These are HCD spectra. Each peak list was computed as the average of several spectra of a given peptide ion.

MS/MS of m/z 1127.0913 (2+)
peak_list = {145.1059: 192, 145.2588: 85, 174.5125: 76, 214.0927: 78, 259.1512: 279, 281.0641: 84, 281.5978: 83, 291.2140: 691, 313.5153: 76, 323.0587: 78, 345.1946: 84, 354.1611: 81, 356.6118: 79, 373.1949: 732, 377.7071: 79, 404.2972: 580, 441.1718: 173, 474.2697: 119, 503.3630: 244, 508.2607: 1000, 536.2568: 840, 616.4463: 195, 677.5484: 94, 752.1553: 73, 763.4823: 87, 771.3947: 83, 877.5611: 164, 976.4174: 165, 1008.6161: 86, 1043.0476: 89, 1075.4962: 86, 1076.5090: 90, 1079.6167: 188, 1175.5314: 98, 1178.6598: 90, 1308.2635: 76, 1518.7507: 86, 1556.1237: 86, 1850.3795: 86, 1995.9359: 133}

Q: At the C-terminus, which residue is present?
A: The residue is lysine (K).

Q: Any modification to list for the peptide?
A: Yes, the peptide is modified: an iTRAQ 4-plex tag on the N-terminus and an iTRAQ 4-plex tag on K17.

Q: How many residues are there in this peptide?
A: The peptide is 17 residues long.

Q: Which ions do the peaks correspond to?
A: 291.2140 = y1 +K(itraq4), 404.2972 = y2 +I, 503.3630 = y3 +V, 616.4463 = y4 +L, 877.5611 = y6 +NF, 1079.6167 = y8 +SD, 259.1512 = b1 +(itraq4)-N, 373.1949 = b2 +N, 536.2568 = b3 +Y, 976.4174 = b7, 1075.4962 = b8 +V, 345.1946 = a2, 508.2607 = a3, 441.1718 = internal PNND, 474.2697 = internal NFLV, 145.1059 = whole tag, 1076.5090 = b8 M+1

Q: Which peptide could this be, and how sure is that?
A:
1. (itraq4)-NNYPNNDVVSDNFLVIK(itraq4), 0.99

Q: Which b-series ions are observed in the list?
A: b1, b2, b3, b7 and b8.

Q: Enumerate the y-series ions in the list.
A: y1, y2, y3, y4, y6 and y8.